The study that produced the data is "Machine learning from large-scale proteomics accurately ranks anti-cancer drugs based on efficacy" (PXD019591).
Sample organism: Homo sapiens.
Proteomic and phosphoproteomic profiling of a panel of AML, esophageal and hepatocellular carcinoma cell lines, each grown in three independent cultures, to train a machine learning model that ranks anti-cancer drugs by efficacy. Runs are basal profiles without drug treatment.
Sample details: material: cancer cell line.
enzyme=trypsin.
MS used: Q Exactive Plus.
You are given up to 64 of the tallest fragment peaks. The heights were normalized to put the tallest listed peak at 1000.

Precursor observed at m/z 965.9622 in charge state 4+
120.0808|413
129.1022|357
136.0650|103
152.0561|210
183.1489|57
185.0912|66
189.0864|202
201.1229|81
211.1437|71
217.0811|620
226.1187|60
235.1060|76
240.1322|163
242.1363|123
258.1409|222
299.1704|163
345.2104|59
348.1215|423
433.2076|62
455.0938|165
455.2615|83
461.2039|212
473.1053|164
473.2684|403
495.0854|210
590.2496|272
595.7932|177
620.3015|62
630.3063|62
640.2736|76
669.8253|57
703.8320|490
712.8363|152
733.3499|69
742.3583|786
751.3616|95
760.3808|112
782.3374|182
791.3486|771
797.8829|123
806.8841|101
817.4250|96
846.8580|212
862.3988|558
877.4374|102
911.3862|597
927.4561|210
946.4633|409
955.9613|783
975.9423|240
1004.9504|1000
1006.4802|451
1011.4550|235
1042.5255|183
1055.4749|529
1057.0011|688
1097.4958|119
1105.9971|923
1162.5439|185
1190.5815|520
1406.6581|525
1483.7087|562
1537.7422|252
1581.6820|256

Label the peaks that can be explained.
473.2684	y4
640.2736	y5 +S[Phospho]
1011.4550	y8 +TRN
1581.6820	y13
791.3486	y13++
1004.9504	y17++
1055.4749	y18++ +T
1105.9971	y19++ +T
1162.5439	y20++ +I
217.0811	b2 +SE
348.1215	b3 +M
461.2039	b4 +I
590.2496	b5 +E
1190.5815	b10
595.7932	b10++
712.8363	b12++ +FS
1537.7422	b13 +L
129.1022	y1-H2O
258.1409	y2-NH3
455.2615	y4-H2O
1042.5255	y9-H3PO4
1483.7087	y13-H3PO4
742.3583	y13-H3PO4++
782.3374	y13-H2O++
806.8841	y14-H3PO4++
846.8580	y14-H2O++
911.3862	y15-NH3++
927.4561	y16-H3PO4++
955.9613	y17-H3PO4++
1006.4802	y18-H3PO4++
1057.0011	y19-H3PO4++
1097.4958	y19-NH3++
1406.6581	b12-H2O
703.8320	b12-H2O++
760.3808	b13-H2O++
817.4250	b14-NH3++
946.4633	b17-H2O++
189.0864	a2
433.2076	a4
183.1489	internal PL-CO
201.1229	internal SL
211.1437	internal PL
226.1187	internal PQ
235.1060	internal FS
299.1704	internal GIQ
120.0808	immonium F

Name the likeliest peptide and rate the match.
SEMIEKPLFDFSLITTGIQEPQTDETRNS[Phospho]PTQK
How sure: strong, 90%
Runners-up: SEMIEKPLFDFSLITTGIQEPQTDET[Phospho]RNSPTQK (very weak, 10%)
Positional isomers that this scan does not fully resolve.

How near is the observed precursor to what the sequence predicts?
Compared with the calculated m/z (965.9630), the error amounts to -0.8 ppm.

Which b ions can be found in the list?
b2, b3, b4, b5, b10, b12 and b13.

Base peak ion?
m/z 1004.9504: y17++, the last 17 residues (GIQEPQTDETRNSPTQK), charge 2+.

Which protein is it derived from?
Zinc finger protein 106 (ZNF106, Q9H2Y7), residues 372 to 404.